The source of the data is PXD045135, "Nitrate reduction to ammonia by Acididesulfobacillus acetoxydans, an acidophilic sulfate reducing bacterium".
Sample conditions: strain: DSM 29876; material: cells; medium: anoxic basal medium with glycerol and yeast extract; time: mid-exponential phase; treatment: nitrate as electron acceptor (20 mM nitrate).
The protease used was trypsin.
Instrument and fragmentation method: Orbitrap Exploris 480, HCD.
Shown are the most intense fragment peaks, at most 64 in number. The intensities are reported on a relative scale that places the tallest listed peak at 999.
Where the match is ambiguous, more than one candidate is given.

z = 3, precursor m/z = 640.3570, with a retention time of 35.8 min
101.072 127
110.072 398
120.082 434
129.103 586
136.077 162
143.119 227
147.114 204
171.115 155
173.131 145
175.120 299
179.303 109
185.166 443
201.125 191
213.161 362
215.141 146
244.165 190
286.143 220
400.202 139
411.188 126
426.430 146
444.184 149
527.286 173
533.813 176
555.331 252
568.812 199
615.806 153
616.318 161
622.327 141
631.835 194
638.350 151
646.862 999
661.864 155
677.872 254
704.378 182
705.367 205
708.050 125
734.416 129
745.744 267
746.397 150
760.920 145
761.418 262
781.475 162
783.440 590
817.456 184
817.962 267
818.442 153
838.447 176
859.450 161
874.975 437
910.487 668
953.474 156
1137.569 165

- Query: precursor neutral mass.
  1918.049 Da = 3 × (m/z − 1.00728).

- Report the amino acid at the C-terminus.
  Arginine [R].

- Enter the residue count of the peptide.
  16 residues long.

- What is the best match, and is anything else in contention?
  VADLLDPEEFAFKLRR
Match confidence: near certain, 99%
Could also be: none

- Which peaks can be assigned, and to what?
  175.120 y1, 533.813 y8²⁺, 646.862 y10²⁺, 704.378 y11²⁺, 760.920 y12²⁺, 817.456 y13²⁺, 874.975 y14²⁺, 910.487 y15²⁺, 171.115 b2, 286.143 b3, 638.350 y10-NH3²⁺, 143.119 a2, 120.082 F immonium, 761.418 y12²⁺+i, 817.962 y13²⁺+i

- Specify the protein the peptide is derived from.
  Adenylosuccinate synthetase (purA, A0A8S0WE23), residues 147 to 162.

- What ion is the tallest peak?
  The peak at m/z 646.862 comes from y10²⁺, that is, the last 10 residues (PEEFAFKLRR), charge 2+.